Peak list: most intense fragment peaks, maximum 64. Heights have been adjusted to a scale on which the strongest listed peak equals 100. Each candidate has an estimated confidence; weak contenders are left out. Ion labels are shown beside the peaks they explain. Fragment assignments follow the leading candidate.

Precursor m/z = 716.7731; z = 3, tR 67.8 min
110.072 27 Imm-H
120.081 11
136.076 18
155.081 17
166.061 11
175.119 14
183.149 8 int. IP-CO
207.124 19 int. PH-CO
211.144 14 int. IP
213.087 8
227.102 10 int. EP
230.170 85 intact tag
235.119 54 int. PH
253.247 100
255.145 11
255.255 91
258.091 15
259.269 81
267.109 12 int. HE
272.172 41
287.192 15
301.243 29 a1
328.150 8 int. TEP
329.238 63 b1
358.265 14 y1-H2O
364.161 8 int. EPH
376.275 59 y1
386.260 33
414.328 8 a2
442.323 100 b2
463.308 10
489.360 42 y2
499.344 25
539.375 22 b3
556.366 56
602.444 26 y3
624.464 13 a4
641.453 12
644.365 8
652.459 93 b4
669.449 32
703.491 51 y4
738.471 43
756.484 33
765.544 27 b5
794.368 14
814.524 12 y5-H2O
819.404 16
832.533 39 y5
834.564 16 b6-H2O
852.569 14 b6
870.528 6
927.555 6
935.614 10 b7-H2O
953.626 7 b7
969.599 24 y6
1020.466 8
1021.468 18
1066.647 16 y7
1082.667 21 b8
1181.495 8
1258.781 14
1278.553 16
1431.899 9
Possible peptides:
- (tmt)-VIPLISTEPHETLLK(tmt) - 99%
Modifications: a TMT 6/10/11-plex tag on the N-terminus and a TMT 6/10/11-plex tag on K15 | Calculated mass: 2147.2971 Da | Precursor error: +0.2 ppm | Matched intensity: 54% | Backbone bonds with an ion: 14 of 14 | Source protein: folate gamma-glutamyl hydrolase (KIW84_056597, A0A9D4X0Z7) | Residues: 88-102 | Protein's organism: Pisum sativum | Order not shown by the fragments: none

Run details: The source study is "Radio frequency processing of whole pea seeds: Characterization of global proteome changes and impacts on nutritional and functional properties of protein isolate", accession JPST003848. Sample from Lathyrus oleraceus subsp. oleraceus. The sample: material: seed protein isolate. Digestion of the proteins employed trypsin. Spectra were acquired on Q Exactive.